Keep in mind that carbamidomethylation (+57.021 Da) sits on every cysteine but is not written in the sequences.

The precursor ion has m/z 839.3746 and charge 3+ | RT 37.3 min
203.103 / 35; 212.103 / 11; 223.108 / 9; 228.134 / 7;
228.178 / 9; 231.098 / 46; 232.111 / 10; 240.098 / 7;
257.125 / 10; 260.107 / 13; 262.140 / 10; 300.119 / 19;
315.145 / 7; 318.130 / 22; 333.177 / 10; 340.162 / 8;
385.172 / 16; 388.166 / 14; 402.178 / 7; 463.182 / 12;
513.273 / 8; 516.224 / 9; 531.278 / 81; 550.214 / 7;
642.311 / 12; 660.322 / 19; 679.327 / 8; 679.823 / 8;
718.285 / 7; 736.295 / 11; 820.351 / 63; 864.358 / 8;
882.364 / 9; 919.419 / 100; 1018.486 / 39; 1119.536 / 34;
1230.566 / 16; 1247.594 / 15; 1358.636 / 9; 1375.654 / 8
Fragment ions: {"y2 +DK": 262.140, "y3 +A": 333.177, "y5 +PT": 531.278, "y6 +E": 660.322, "y7 +C": 820.351, "y8 +V": 919.419, "y9 +V": 1018.486, "y10 +T": 1119.536, "y11 +Q": 1247.594, "y12 +Q": 1375.654, "b2 +TE": 231.098, "b3 +S": 318.130, "b7": 882.364, "y6-18": 642.311, "y11-17": 1230.566, "y12-17": 1358.636, "y12-18(2+)": 679.327, "y12-17(2+)": 679.823, "b3-18": 300.119, "b4-18": 463.182, "b5-18": 550.214, "b6-18": 736.295, "b7-18": 864.358, "a2": 203.103, "VQ internal": 228.134, "CV-28 internal": 232.111, "QQ internal": 257.125, "CV internal": 260.107, "WQ internal": 315.145, "PTAD internal": 385.172, "QCV internal": 388.166, "SWQ internal": 402.178, "QCVQ internal": 516.224}
Call: TESYSWQCVQQTVVCEPTADK
Probability correct: 99%
Mods: only the fixed ones
Elemental formula: C106H162N28O39S2
Error: +1.0 ppm
Explained intensity: 92%
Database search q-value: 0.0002
Neutral mass: 2515.102 Da
Order taken from the database: T1-E2, Y4-Q7, C8-V9, P17-T18, D20-K21

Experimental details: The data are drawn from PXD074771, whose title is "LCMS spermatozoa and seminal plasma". This one is from Equus caballus. Ejaculates separated into seminal plasma and sperm pellet; proteins digested and analysed by Vanquish nanoLC with Orbitrap Exploris 240 in DDA mode; Sequest HT search against horse UniProt proteome, 1% FDR. Sample conditions: material: seminal plasma. Proteins were cut into peptides with trypsin. For these spectra the fragmentation method was HCD.